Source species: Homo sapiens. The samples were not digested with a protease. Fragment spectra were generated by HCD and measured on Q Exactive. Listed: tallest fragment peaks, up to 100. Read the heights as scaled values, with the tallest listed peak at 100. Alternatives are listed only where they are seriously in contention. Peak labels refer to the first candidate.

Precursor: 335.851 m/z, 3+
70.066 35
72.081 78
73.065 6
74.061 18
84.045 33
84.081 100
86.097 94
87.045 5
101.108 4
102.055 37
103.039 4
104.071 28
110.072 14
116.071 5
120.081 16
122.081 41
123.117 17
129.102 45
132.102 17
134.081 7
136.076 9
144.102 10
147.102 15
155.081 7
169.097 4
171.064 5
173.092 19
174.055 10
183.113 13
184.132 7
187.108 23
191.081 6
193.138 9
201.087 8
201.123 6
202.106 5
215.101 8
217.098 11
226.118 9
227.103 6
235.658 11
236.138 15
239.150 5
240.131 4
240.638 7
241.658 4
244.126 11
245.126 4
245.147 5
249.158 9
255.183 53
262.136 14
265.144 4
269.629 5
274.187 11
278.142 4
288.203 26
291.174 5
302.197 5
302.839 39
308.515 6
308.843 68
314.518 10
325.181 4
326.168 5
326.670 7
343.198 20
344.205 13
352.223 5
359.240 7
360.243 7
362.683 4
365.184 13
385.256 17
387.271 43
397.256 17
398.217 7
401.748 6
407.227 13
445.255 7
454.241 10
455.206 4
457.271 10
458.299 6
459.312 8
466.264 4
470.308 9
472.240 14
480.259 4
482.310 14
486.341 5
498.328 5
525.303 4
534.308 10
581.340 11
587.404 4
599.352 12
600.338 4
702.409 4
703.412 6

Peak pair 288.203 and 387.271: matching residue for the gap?
The step is 99.068; valine (V) has residue mass 99.068 and matches it.

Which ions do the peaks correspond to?
* 72.081 = immonium V
* 84.045 = immonium E-H2O
* 84.081 = immonium K-NH3
* 86.097 = immonium L/I
* 101.108 = a1
* 102.055 = immonium E
* 132.102 = y1
* 226.118 = b2-H2O
* 227.103 = b2-NH3
* 244.126 = b2
* 288.203 = y2
* 314.518 = parent-CH4SO 3+
* 326.168 = b3-NH3
* 343.198 = b3
* 387.271 = y3
* 470.308 = y4-CH4SO
* 472.240 = b4
* 534.308 = y4
* 599.352 = y5-CH4SO

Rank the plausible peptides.
KDVEM[Oxidation]VRL (confidence 99%)

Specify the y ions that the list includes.
y1, y2, y3 and y4.